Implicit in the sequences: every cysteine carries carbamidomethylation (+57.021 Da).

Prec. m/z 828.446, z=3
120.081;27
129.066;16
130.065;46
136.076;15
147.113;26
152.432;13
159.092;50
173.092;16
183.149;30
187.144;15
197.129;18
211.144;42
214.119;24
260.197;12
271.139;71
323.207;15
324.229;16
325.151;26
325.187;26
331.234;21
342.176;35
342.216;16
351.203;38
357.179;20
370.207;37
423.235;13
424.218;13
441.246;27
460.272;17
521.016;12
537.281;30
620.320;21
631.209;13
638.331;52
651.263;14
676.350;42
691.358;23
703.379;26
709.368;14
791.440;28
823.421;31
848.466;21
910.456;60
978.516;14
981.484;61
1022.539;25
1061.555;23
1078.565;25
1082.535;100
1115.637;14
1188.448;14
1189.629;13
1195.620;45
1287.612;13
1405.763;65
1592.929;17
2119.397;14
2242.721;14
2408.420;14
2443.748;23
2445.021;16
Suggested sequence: VNGVAPGPVWTPLITASFSEEAIK (near certain)
Mods: none | Molecular formula: C115H179N27O34 | Calculated monoisotopic mass: 2482.3108 Da | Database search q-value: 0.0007
Ion assignments:
120.081;27 <imm(F)>
129.066;16 <?>
130.065;46 <?>
136.076;15 <?>
147.113;26 <y1>
152.432;13 <?>
159.092;50 <imm(W)>
173.092;16 <internal TA>
183.149;30 <internal PL-CO>
187.144;15 <?>
197.129;18 <internal PV>
211.144;42 <internal PL>
214.119;24 <b2>
260.197;12 <y2>
271.139;71 <b3>
323.207;15 <?>
324.229;16 <internal PLI>
325.151;26 <?>
325.187;26 <internal GVAP>
331.234;21 <y3>
342.176;35 <internal NGVA>
342.216;16 <a4>
351.203;38 <internal PGPV>
357.179;20 <?>
370.207;37 <b4>
423.235;13 <b5-H2O>
424.218;13 <b5-NH3>
441.246;27 <b5>
460.272;17 <y4>
521.016;12 <?>
537.281;30 <internal PGPVW>
620.320;21 <?>
631.209;13 <?>
638.331;52 <internal PGPVWT>
651.263;14 <?>
676.350;42 <y6>
691.358;23 <?>
703.379;26 <y13²⁺>
709.368;14 <?>
791.440;28 <b9>
823.421;31 <y7>
848.466;21 <?>
910.456;60 <y8>
978.516;14 <?>
981.484;61 <y9>
1022.539;25 <?>
1061.555;23 <b11-NH3>
1078.565;25 <b11>
1082.535;100 <y10>
1115.637;14 <?>
1188.448;14 <?>
1189.629;13 <?>
1195.620;45 <y11>
1287.612;13 <?>
1405.763;65 <y13>
1592.929;17 <?>
2119.397;14 <?>
2242.721;14 <?>
2408.420;14 <?>
2443.748;23 <?>
2445.021;16 <?>

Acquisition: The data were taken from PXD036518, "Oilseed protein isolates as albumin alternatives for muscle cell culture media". Sample conditions: organism: Brassica napus; material: rapeseed protein isolate; extract: alkaline extraction, acid precipitation, soluble at pH 7.2, ultrafiltration 3 kDa. The enzyme used for digestion was trypsin. The peptide ions were fragmented by HCD; the mass spectrometer was Orbitrap Exploris 480.